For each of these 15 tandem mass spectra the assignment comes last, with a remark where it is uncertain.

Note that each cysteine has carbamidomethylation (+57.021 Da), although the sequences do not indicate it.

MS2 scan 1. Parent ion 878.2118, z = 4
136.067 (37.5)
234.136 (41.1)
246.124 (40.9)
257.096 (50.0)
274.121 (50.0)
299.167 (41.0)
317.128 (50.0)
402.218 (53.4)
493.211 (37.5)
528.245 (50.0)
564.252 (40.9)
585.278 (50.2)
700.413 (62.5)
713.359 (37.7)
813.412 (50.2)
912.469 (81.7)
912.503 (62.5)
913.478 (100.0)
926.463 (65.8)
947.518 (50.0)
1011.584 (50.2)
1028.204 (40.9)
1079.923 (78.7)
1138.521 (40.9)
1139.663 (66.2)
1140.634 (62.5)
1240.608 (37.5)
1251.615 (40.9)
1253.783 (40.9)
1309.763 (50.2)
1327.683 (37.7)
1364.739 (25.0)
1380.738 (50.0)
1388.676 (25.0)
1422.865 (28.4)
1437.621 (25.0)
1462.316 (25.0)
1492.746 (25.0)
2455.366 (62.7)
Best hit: ICGVCTGVHALASVYAIEDAIGIKVPDNANIIR
Confidence: 90%
Competing matches: none
Peaks accounted for: {"700.41": "y6", "912.50": "y8 +PD", "1011.58": "y9 +V", "1139.66": "y10 +K", "1309.76": "y12 +GI", "1422.87": "y13 +I", "2455.37": "y23", "274.12": "b2 +IC", "528.25": "b10++", "713.36": "b14++", "246.12": "a2", "317.13": "int(CGV)"}

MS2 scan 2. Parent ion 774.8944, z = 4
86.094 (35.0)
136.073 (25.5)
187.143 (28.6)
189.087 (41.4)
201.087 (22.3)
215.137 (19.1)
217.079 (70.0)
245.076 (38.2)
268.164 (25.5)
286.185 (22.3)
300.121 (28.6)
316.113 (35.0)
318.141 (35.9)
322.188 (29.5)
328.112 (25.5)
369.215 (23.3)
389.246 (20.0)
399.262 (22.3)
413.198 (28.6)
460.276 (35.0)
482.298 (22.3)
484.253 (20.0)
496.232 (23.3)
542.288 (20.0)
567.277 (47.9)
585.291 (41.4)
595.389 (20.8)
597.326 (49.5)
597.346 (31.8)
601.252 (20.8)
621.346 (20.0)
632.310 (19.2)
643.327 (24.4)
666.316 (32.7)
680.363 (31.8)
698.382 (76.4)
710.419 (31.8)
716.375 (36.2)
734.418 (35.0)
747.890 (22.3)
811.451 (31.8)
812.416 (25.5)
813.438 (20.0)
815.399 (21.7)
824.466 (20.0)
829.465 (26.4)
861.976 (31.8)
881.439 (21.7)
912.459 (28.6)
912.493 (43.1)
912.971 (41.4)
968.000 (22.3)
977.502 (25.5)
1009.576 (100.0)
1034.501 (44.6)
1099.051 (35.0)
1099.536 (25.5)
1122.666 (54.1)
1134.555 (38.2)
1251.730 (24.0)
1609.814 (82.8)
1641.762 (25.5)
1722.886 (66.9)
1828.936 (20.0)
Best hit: SETIATLLAEDETLDENELGEILHAIEK
Confidence: 99%
Competing matches: none
Peaks accounted for: {"389.25": "y3 +IEK", "460.28": "y4 +A", "597.33": "y5 +H", "710.42": "y6 +L", "1009.58": "y9 +GEI", "1122.67": "y10 +L", "747.89": "y13++ +ENE", "1609.81": "y14 +D", "1722.89": "y15 +L", "912.46": "y16++ +T", "1034.50": "y18++ +DE", "1099.05": "y19++ +E", "1134.56": "y20++ +A", "217.08": "b2 +SE", "716.38": "b7", "829.47": "b8 +L", "968.00": "y17-H2O++", "300.12": "b3-H2O", "413.20": "b4-H2O", "585.29": "b6-H2O", "698.38": "b7-H2O", "811.45": "b8-H2O", "189.09": "a2", "187.14": "int(TI-CO)", "201.09": "int(AE)", "215.14": "int(TI)", "245.08": "int(ED)", "316.11": "int(AED)", "322.19": "int(LHA)", "399.26": "int(IATL)", "86.09": "imm. L/I"}

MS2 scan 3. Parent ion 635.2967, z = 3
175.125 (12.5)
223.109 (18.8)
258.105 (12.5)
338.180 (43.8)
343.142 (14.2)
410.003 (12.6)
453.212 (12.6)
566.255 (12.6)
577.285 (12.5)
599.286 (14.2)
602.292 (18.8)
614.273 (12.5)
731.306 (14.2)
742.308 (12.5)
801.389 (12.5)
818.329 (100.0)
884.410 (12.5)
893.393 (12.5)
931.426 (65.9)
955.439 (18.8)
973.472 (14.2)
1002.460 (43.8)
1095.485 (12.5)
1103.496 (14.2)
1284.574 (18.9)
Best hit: AADGSTVAQTALSYDDYR
Confidence: 90%
Competing matches: none
Peaks accounted for: {"338.18": "y2 +YR", "453.21": "y3 +D", "731.31": "y5 +YD", "818.33": "y6 +S", "931.43": "y7 +L", "1002.46": "y8 +A", "1103.50": "y9 +T", "258.11": "b3 +AAD", "602.29": "b7", "801.39": "b9 +AQ", "973.47": "b11 +TA", "1284.57": "y11-H2O", "884.41": "b10-H2O", "955.44": "b11-H2O"}

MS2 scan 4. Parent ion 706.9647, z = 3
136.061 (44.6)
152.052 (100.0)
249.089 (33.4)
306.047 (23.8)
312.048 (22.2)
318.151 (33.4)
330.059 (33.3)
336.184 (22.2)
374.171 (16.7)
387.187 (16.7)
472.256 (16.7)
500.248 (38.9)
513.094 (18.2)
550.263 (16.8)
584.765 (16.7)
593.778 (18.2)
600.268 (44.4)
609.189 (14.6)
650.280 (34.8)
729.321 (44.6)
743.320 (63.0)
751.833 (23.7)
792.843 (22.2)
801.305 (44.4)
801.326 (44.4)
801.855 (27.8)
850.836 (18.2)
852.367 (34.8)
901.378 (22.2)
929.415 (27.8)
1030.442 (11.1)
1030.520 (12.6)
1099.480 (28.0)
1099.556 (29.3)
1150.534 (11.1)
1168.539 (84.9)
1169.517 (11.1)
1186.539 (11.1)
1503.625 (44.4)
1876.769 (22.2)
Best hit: GLM[+15.9949]TVGEMSS[+79.9663]TSLEHCQR
Confidence: 40%
Competing matches: GLM[+15.9949]TVGEMSST[+79.9663]SLEHCQR (confidence 25%); GLM[+15.9949]TVGEMS[+79.9663]STSLEHCQR (confidence 15%); GLM[+15.9949]TVGEMSSTS[+79.9663]LEHCQR (confidence 5%)
These differ only in where the modification sits.
Peaks accounted for (top candidate): {"600.27": "y4", "729.32": "y5 +E", "929.42": "y7 +SL", "801.31": "y13++", "850.84": "y14++ +V", "901.38": "y15++ +T", "318.15": "b3 +GLM[+15.9949]", "1099.48": "y9-H3PO4", "1186.54": "y10-H3PO4", "593.78": "y10-H3PO4++", "1503.63": "y13-H3PO4", "801.86": "y14-H3PO4++", "852.37": "y15-H3PO4++", "500.25": "b5-H2O", "387.19": "int(TVGE)"}

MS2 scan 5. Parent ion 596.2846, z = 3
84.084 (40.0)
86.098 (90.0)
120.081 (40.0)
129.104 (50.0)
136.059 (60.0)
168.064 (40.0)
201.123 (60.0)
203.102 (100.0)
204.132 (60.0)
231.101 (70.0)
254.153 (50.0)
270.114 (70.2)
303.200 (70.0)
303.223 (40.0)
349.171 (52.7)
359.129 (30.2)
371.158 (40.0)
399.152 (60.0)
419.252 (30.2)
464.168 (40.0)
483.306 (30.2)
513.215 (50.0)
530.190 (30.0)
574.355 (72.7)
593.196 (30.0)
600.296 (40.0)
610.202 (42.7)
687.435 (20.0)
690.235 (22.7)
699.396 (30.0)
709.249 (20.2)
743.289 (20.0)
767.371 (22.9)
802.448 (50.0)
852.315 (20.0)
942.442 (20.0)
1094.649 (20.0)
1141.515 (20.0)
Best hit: TEPGDENNQDISALVGK
Confidence: 90%
Competing matches: none
Peaks accounted for: {"204.13": "y2 +GK", "303.20": "y3 +V", "574.36": "y6 +SAL", "687.44": "y7 +I", "231.10": "b2 +TE", "743.29": "b7", "203.10": "a2", "399.15": "int(EPGD)", "86.10": "imm. L/I"}

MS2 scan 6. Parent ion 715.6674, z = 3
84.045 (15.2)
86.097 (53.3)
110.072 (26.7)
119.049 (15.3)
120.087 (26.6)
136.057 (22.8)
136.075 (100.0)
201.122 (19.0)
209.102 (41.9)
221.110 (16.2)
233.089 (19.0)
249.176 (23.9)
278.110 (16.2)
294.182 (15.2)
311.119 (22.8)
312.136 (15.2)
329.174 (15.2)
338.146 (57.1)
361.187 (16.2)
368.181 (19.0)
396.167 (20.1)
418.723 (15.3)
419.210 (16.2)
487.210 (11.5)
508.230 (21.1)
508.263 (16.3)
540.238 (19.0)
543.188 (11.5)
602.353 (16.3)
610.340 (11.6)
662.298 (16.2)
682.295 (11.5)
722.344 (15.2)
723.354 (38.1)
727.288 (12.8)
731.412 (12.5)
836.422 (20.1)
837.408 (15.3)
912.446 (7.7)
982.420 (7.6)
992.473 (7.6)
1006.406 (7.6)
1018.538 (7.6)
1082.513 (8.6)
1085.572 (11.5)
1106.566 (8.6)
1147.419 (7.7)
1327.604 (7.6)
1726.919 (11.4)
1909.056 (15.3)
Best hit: AHEVASQLVM[+15.9949]AAGIYNYYE
Confidence: 90%
Competing matches: none
Peaks accounted for: {"311.12": "y2 +YE", "209.10": "b2 +AH", "338.15": "b3 +E", "723.35": "b7", "836.42": "b8 +L", "418.72": "b8++", "1082.51": "b10 +VM[+15.9949]", "419.21": "b4-H2O", "278.11": "int(YN)", "84.05": "imm. E-H2O", "86.10": "imm. L/I", "110.07": "imm. H", "136.08": "imm. Y"}

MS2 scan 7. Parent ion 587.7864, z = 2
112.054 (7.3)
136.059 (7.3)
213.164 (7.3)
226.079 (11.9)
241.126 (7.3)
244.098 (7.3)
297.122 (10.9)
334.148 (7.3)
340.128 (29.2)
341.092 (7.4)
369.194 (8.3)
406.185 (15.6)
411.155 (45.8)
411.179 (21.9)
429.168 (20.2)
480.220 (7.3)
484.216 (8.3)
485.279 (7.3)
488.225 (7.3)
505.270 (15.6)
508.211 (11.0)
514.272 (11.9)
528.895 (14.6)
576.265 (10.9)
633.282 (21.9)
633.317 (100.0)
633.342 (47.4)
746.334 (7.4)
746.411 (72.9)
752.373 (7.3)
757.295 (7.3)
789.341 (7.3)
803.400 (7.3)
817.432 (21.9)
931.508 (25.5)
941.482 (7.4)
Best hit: ENNALGAVCAR
Confidence: 99%
Competing matches: none
Peaks accounted for: {"406.19": "y3 +CAR", "633.32": "y6 +GAV", "746.41": "y7 +L", "817.43": "y8 +A", "244.10": "b2 +EN", "429.17": "b4 +NA", "488.23": "y4-NH3", "226.08": "b2-H2O", "340.13": "b3-H2O", "411.16": "b4-H2O"}

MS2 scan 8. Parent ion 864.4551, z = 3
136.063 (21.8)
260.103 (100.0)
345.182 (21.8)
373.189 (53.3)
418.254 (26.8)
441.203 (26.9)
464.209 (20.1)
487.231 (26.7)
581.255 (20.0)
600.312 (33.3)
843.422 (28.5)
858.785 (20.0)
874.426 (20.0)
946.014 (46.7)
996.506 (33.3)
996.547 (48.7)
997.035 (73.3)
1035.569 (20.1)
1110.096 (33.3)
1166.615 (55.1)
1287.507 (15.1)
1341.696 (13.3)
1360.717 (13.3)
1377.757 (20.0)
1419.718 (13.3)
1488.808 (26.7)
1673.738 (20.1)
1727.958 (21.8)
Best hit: MQLNITGNNVEITEALREFVTAK
Confidence: 90%
Competing matches: none
Peaks accounted for: {"418.25": "y4", "1377.76": "y12", "946.01": "y17++", "996.51": "y18++ +T", "1110.10": "y20++ +NI", "1166.62": "y21++ +L", "260.10": "b2 +MQ", "373.19": "b3 +L", "487.23": "b4 +N", "600.31": "b5 +I", "1360.72": "y12-NH3", "1488.81": "y13-H2O", "858.79": "p-NH3+++"}

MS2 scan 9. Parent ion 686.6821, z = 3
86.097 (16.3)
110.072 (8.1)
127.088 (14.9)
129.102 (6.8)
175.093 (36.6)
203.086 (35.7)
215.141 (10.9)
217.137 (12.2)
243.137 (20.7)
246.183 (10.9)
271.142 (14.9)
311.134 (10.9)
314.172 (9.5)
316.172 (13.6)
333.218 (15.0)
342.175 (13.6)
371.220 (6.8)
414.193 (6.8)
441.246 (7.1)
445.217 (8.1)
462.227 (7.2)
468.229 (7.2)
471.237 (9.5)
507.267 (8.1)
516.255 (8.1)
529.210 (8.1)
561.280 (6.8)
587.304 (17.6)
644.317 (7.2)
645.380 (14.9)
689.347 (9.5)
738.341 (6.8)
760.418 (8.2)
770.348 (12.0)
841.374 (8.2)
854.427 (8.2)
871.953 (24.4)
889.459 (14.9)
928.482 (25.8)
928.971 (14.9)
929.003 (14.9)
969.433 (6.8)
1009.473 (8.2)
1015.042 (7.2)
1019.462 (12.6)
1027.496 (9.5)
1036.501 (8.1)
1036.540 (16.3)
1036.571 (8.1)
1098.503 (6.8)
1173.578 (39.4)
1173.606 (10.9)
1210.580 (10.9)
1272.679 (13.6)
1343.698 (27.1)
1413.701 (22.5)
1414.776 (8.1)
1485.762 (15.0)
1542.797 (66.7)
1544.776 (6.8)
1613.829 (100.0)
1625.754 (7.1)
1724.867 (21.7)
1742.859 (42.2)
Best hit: AMIEAGAAAVHFEDQLASVK
Confidence: 99%
Competing matches: none
Peaks accounted for: {"246.18": "y2 +VK", "333.22": "y3 +S", "760.42": "y7", "889.46": "y8 +E", "1036.54": "y9 +F", "1173.58": "y10 +H", "587.30": "y10++", "1272.68": "y11 +V", "1343.70": "y12 +A", "1485.76": "y14 +AA", "1542.80": "y15 +G", "1613.83": "y16 +A", "1742.86": "y17 +E", "871.95": "y17++", "928.48": "y18++ +I", "203.09": "b2 +AM", "316.17": "b3 +I", "445.22": "b4 +E", "516.26": "b5 +A", "644.32": "b7 +GA", "129.10": "y1-H2O", "1724.87": "y17-H2O", "854.43": "b17-H2O++", "175.09": "a2", "215.14": "int(IE-CO)", "243.14": "int(IE)", "271.14": "int(AGAA)", "314.17": "int(IEA)", "529.21": "int(HFED)", "86.10": "imm. L/I", "110.07": "imm. H"}

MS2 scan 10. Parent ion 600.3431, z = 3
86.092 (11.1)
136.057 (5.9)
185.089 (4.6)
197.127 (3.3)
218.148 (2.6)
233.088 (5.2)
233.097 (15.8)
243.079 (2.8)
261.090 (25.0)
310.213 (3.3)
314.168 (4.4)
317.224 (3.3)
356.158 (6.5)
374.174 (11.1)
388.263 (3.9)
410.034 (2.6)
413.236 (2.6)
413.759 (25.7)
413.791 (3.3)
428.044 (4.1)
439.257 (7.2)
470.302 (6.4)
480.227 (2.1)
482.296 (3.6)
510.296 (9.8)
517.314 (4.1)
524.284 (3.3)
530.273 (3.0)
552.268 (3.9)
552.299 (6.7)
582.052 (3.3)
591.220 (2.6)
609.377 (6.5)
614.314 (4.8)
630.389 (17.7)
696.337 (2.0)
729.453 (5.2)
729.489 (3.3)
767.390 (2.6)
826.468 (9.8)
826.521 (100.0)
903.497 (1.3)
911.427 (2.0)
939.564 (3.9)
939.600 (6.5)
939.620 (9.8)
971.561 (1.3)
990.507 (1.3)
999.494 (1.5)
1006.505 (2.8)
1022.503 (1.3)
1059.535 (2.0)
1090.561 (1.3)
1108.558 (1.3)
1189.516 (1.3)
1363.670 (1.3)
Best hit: ISNIREM[+15.9949]LPVLEAVAK
Confidence: 90%
Competing matches: none
Peaks accounted for: {"218.15": "y2 +AK", "317.22": "y3 +V", "388.26": "y4 +A", "630.39": "y6 +LE", "729.45": "y7 +V", "826.52": "y8 +P", "413.76": "y8++", "939.60": "y9 +L", "470.30": "y9++"}

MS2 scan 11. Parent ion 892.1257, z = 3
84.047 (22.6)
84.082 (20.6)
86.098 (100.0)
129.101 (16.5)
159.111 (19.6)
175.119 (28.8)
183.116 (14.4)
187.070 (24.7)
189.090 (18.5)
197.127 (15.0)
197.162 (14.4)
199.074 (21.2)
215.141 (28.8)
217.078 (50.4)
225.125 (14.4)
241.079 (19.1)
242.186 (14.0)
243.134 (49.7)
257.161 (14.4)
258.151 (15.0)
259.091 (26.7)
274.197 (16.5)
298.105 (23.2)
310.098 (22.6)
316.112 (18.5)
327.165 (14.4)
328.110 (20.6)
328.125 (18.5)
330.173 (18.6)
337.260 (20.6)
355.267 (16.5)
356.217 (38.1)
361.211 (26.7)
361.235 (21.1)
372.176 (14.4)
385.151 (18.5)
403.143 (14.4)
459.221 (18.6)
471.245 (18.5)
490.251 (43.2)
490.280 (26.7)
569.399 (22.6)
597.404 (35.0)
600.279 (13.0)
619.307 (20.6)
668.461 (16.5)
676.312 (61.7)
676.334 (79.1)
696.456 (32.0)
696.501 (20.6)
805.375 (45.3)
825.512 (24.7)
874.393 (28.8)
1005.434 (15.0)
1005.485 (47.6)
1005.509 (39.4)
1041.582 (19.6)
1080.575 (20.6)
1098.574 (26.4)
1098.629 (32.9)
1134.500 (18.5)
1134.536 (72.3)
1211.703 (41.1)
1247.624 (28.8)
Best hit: KLIELVEESGISELEISEGEESVR
Confidence: 99%
Competing matches: none
Peaks accounted for: {"175.12": "y1 +R", "619.31": "y5", "676.33": "y6 +G", "805.38": "y7 +E", "1005.49": "y9 +IS", "1134.54": "y10 +E", "1247.62": "y11 +L", "242.19": "b2 +KL", "355.27": "b3 +I", "597.40": "b5 +EL", "696.46": "b6 +V", "825.51": "b7 +E", "1041.58": "b9 +ES", "1211.70": "b11 +GI", "257.16": "y2-NH3", "874.39": "y8-H2O", "337.26": "b3-H2O", "1080.58": "b10-H2O", "356.22": "int(LIE)", "372.18": "int(ELE)", "471.25": "int(ELVE)", "84.08": "imm. K-NH3", "86.10": "imm. L/I"}

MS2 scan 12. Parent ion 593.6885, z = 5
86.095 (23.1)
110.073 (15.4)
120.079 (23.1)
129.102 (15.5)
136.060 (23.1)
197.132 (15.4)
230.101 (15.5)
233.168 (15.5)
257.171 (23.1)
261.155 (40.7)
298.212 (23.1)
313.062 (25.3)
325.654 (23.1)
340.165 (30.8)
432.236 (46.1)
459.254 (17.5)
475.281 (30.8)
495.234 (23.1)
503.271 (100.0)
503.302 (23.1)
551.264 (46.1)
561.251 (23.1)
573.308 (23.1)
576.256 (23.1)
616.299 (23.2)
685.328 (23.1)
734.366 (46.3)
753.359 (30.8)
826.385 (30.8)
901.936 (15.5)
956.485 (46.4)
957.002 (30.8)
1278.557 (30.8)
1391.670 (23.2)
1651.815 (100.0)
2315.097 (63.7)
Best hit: RGAFAM[+15.9949]GGM[+15.9949]AAFIPSKDEEHNNQVLNK
Confidence: 90%
Competing matches: none
Peaks accounted for: {"261.16": "y2 +NK", "734.37": "y12++", "1651.82": "y14 +PS", "551.26": "y14+++", "956.49": "y16++ +FI", "753.36": "y20+++", "2315.10": "y21 +G", "432.24": "b4", "503.27": "b5 +A", "325.65": "b6++ +M[+15.9949]", "129.10": "y1-H2O", "257.17": "a3", "86.10": "imm. L/I", "110.07": "imm. H", "120.08": "imm. F"}

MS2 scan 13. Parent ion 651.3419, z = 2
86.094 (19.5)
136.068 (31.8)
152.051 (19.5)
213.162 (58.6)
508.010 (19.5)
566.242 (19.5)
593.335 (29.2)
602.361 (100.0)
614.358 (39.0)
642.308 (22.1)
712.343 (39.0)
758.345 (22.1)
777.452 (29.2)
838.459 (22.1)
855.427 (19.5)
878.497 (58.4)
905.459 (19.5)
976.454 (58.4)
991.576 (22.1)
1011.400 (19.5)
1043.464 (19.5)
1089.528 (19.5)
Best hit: VLITYGGGS[+79.9663]VKK
Confidence: 85%
Competing matches: none
Peaks accounted for: {"712.34": "y7", "976.45": "y9 +TY", "1089.53": "y10 +I", "213.16": "b2 +VL", "614.36": "y7-H3PO4", "991.58": "y10-H3PO4", "602.36": "p-H3PO4++", "86.09": "imm. L/I"}

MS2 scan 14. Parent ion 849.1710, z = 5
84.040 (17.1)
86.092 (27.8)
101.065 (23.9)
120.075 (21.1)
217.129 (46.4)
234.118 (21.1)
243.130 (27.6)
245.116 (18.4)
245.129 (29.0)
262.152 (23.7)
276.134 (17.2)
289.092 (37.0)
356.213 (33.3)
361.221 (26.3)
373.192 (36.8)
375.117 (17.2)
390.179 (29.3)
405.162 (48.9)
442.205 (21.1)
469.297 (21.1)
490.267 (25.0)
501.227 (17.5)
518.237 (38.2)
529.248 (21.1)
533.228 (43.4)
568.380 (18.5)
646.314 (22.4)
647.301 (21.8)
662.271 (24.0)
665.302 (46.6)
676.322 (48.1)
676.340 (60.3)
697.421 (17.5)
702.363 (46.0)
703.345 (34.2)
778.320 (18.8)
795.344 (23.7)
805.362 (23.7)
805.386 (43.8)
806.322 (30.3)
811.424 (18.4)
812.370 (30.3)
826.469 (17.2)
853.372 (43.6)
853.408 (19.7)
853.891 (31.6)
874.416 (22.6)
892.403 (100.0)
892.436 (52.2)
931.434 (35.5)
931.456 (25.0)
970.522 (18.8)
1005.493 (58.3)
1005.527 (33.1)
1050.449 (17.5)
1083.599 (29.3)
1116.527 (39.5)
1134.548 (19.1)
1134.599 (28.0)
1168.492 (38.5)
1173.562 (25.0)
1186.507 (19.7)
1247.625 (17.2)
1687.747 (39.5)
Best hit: NFQQFFGDDSPFCQEGSPFQSSPFCQGGQGGNGGGQQQK
Confidence: 60%
Competing matches: none
Peaks accounted for: {"702.36": "y7", "390.18": "b3 +NFQ", "518.24": "b4 +Q", "665.30": "b5 +F", "812.37": "b6 +F", "1687.75": "y17-NH3", "647.30": "b5-H2O", "795.34": "b6-NH3", "1168.49": "b10-H2O"}

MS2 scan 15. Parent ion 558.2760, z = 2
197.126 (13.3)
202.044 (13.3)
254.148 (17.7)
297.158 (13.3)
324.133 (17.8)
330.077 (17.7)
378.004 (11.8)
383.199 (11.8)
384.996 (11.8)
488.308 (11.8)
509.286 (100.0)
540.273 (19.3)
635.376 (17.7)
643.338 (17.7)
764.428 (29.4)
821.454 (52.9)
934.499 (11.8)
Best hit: T[+79.9663]LGEFIVEK
Confidence: 99%
Competing matches: none
Peaks accounted for: {"488.31": "y4", "635.38": "y5 +F", "764.43": "y6 +E", "821.45": "y7 +G", "197.13": "b2-H3PO4", "254.15": "b3-H3PO4", "383.20": "b4-H3PO4", "643.34": "b6-H3PO4", "324.13": "a3", "509.29": "p-H3PO4++"}

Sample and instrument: Source organism: Escherichia coli. The peptides come from proteins digested with trypsin. Note that the instrument was TripleTOF 5600.